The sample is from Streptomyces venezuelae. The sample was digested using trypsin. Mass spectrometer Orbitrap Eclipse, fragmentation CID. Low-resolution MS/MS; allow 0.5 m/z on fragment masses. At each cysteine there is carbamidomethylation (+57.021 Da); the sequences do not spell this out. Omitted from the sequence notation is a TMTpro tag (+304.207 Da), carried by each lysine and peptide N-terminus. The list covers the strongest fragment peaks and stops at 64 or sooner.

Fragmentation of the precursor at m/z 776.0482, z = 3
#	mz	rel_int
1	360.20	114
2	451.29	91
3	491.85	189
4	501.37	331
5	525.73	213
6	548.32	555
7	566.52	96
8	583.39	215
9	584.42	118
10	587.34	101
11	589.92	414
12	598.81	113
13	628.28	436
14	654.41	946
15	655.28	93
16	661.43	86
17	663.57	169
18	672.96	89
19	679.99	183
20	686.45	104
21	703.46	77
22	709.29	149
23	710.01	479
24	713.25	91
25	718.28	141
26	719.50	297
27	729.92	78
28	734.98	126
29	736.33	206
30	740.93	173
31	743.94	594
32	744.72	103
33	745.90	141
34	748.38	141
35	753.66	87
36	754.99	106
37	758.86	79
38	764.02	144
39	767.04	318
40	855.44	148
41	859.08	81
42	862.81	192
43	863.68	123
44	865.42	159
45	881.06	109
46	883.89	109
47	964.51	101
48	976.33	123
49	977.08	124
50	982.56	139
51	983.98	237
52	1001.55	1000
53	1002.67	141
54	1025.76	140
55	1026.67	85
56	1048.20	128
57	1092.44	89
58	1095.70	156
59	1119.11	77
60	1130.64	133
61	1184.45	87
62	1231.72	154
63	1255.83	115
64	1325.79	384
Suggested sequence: WGSTM[+15.9949]VLTEPDAGSDVGAGR (confidence 98%)
PTMs: oxidation on M5
Elemental formula: C92[13C]7H157N25[15N]2O35S
Calculated monoisotopic mass: 2325.1232 Da
Bonds covered: 9 of 19
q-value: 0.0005
Measured neutral mass: 2325.123 Da
Matched peaks: 1001.55: y11; 548.32: b2; 1325.79: b9; 501.37: y11++; 983.98: b16++; 736.33: b4; 865.42: b5-H2O; 1095.70: b7; 1231.72: y13; 1002.67: y11 iso1; 982.56: b6; 1130.64: y12; 1048.20: b18++; 360.20: y4; 964.51: b6-H2O; 672.96: y14++; 661.43: y7